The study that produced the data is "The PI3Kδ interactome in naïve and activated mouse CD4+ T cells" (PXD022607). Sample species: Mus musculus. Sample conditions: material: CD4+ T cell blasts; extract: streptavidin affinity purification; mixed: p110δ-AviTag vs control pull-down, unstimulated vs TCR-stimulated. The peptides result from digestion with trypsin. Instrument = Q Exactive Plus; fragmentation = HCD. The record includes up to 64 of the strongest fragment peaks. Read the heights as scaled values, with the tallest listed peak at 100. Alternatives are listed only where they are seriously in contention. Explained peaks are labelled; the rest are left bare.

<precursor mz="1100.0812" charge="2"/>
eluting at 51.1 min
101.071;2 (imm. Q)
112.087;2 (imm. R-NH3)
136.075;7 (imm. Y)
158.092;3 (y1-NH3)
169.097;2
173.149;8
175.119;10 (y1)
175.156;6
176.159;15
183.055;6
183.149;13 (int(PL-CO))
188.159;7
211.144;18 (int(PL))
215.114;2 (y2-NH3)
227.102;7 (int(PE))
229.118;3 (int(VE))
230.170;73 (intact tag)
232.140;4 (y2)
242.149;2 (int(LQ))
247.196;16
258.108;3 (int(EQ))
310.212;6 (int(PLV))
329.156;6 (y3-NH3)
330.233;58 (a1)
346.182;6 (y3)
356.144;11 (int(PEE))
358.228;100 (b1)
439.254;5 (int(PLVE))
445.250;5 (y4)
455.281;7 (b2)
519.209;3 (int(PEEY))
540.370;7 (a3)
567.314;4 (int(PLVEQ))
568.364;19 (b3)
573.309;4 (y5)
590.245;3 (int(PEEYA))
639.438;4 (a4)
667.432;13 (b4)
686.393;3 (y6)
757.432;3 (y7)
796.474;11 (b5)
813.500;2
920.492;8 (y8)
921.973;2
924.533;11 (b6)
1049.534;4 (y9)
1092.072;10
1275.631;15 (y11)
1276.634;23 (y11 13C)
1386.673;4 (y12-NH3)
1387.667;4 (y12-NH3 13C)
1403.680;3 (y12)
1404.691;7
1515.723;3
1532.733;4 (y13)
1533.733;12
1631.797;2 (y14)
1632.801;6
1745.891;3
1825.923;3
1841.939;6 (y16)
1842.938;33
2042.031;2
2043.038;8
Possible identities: {"(+229.16)-QPLVEQPEEYALQVNGR": "99%"}
Theoretical neutral mass: 2198.1534 Da | Error: -2.5 ppm | Share of listed intensity explained: 77% | Cleavages seen: 15 of 16 | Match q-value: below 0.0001